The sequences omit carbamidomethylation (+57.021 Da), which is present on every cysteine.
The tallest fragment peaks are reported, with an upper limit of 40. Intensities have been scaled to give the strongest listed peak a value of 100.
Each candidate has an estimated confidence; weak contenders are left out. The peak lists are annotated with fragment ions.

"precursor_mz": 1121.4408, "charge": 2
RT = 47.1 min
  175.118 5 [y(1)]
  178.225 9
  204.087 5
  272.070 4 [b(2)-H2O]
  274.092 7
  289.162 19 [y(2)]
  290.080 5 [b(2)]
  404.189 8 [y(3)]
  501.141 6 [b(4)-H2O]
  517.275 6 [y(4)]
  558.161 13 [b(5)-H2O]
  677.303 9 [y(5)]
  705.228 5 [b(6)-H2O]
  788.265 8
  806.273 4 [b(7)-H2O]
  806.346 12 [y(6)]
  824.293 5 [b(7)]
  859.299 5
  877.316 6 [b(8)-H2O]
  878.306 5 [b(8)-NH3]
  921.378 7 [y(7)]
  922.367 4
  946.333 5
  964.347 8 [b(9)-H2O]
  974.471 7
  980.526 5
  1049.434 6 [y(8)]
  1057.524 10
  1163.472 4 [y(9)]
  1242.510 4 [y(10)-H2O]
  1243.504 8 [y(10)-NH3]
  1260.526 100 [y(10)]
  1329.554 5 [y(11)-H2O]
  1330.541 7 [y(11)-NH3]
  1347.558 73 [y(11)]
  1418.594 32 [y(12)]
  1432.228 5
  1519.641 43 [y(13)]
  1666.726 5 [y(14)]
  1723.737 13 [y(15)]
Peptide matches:
1. ECNDGFTASPNQDECLDNR (99%)
Chemical formula: C87H132N28O38S2; Precursor mass error: -1.3 ppm; Cleavages seen: 16 of 18; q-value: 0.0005; Taxon: Homo sapiens; Precursor neutral mass: 2240.867 Da; Peptide ends: one end was not made by the enzyme

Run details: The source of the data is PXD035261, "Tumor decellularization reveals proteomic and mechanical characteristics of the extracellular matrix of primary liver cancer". Source species: Homo sapiens. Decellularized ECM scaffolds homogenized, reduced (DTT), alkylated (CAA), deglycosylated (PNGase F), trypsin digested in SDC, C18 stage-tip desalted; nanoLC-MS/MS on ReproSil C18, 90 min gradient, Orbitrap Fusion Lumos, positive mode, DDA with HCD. Digestion of the proteins employed trypsin. The mass spectrometer used was Orbitrap Fusion Lumos, with HCD as the fragmentation method.